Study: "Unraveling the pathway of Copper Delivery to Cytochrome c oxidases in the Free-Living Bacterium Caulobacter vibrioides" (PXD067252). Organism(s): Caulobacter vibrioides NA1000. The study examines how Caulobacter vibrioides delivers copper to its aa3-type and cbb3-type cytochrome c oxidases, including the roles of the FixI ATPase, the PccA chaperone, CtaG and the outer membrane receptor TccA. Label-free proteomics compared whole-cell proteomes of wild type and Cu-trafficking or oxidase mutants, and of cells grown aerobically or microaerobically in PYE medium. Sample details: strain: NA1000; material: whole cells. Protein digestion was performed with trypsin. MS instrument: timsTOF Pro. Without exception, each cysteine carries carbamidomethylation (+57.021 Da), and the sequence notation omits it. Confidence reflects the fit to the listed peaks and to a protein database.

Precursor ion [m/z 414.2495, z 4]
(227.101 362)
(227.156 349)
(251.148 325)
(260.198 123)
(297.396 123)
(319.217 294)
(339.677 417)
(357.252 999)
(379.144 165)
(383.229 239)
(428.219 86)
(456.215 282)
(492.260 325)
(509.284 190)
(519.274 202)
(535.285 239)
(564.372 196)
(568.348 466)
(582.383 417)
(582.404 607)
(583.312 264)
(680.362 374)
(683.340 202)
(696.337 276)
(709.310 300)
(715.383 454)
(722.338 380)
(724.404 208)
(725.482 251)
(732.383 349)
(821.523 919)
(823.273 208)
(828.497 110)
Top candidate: LHPEDLKPAAPKPLK, high, 90%
Mods: none
Elemental formula: C77H128N20O20
Theoretical neutral mass: 1652.9614 Da
Backbone bonds with an ion: 5 of 14
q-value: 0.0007
Protein: MuttS related protein (CCNA_03855, A0A0H3CCN6)
Taxon: Caulobacter vibrioides
Labelled peaks: b2 at 251.148; y2 at 260.198; y3 at 357.252; b9-H2O 2+ at 492.260; y5 at 582.404; internal PEDLK at 583.312; internal PEDLKP at 680.362; y8 at 821.523